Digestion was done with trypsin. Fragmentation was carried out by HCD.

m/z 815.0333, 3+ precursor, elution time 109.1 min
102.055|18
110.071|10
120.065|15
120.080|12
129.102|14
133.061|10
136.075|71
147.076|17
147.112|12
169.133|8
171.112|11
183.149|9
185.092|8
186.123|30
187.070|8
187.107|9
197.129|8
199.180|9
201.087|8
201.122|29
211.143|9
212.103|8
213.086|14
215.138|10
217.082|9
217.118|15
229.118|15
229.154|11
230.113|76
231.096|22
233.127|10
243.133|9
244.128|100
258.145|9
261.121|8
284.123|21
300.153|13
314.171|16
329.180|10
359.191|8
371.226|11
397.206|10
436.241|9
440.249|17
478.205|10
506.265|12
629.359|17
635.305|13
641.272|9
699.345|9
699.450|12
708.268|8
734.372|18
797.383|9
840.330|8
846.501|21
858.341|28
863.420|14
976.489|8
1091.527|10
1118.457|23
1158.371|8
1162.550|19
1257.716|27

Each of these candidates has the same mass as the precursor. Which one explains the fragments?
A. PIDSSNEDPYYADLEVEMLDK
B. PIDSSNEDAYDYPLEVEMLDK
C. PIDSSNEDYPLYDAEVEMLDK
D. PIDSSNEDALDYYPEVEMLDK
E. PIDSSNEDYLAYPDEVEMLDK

Answer: A (PIDSSNEDPYYADLEVEMLDK). Compare the matched b and y ions: 11 for A, 8 for B, 8 for C, 7 for D and 7 for E.

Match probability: 99%
Annotation:
  102.055 Imm-E
  129.102 y1-18
  136.075 Imm-Y
  147.112 y1
  183.149 a2
  211.143 b2
  244.128 y2-18
  300.153 int(ADL)
  506.265 y4
  635.305 y5
  734.372 y6
  840.330 b8-18
  858.341 b8
  863.420 y7
  976.489 y8
  1091.527 y9
  1118.457 b10
  1162.550 y10